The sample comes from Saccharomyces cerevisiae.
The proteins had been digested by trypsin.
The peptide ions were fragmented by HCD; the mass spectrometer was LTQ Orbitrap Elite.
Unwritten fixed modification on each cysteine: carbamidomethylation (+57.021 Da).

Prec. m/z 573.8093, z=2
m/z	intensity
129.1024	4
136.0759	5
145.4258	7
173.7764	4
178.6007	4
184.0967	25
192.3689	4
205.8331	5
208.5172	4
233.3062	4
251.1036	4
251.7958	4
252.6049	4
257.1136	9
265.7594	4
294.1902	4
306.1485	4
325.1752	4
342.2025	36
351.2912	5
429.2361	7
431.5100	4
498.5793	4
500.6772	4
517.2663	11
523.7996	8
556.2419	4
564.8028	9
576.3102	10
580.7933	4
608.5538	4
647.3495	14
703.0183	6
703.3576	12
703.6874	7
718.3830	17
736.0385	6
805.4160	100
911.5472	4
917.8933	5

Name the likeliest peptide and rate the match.
LK(+100.02)SAASLNSR, 99%

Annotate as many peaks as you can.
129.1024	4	?
136.0759	5	?
145.4258	7	?
173.7764	4	?
178.6007	4	?
184.0967	25	?
192.3689	4	?
205.8331	5	?
208.5172	4	?
233.3062	4	?
251.1036	4	?
251.7958	4	?
252.6049	4	?
257.1136	9	?
265.7594	4	?
294.1902	4	?
306.1485	4	?
325.1752	4	b2-NH3
342.2025	36	b2
351.2912	5	?
429.2361	7	b3
431.5100	4	?
498.5793	4	?
500.6772	4	?
517.2663	11	y9++
523.7996	8	?
556.2419	4	?
564.8028	9	p-H2O++
576.3102	10	y5
580.7933	4	?
608.5538	4	?
647.3495	14	y6
703.0183	6	?
703.3576	12	?
703.6874	7	?
718.3830	17	y7
736.0385	6	?
805.4160	100	y8
911.5472	4	?
917.8933	5	?

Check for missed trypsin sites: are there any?
None present.

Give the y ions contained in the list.
y5, y6, y7, y8 and y9.

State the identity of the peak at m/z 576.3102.
The peak at m/z 576.3102 belongs to y5, i.e. the last 5 residues (SLNSR), charge 1+.

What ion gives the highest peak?
That's y8 at m/z 805.4160, in other words the last 8 residues (SAASLNSR), charge 1+.